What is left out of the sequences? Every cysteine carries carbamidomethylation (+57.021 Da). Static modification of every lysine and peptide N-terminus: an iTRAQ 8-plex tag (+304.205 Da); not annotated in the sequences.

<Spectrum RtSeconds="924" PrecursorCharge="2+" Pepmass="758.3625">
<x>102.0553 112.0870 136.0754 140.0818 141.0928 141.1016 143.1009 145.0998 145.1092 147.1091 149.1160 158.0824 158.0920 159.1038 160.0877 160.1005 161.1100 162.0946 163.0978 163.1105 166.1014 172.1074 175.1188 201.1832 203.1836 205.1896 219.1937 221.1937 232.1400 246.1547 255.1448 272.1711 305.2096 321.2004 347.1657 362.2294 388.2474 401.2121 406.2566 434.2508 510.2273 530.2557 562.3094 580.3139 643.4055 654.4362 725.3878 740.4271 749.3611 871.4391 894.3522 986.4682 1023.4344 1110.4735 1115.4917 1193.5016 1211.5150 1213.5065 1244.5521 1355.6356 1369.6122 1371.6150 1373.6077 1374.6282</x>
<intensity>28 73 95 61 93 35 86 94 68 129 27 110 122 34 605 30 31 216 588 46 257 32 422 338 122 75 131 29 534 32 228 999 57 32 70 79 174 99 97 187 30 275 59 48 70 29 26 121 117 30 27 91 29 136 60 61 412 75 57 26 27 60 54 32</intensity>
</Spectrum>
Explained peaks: 102.06 [immonium E]; 112.09 [immonium R-NH3]; 136.08 [immonium Y]; 158.09 [y(1)-NH3]; 175.12 [y(1)]; 255.14 [y(2)-NH3]; 272.17 [y(2)]; 305.21 [whole tag]; 401.21 [y(3)]; 406.26 [b(1)]; 530.26 [y(4)]; 562.31 [b(3)-H2O]; 580.31 [b(3)]; 749.36 [prec-H2O^2]; 871.44 [b(5)]; 986.47 [b(6)]; 1023.43 [y(8)]; 1110.47 [y(9)]; 1115.49 [b(7)]; 1244.55 [b(8)]
Possible identities:
  TSSYQDEEPR: 0.99
Mods: only the fixed ones
Calculated mass: 1514.7156 Da
Error: -3.4 ppm
Share of listed intensity explained: 37%
Bond coverage: 8 of 9
Protein: Ycf66-like protein (ycf66, B0JJI1)
Measured neutral mass: 1514.710 Da

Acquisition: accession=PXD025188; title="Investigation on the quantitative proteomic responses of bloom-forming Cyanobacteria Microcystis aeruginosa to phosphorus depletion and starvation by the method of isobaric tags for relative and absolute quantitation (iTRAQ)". Sample origin: Microcystis aeruginosa. The protease here was trypsin. Fragmentation was carried out by HCD, with Q Exactive HF as the instrument.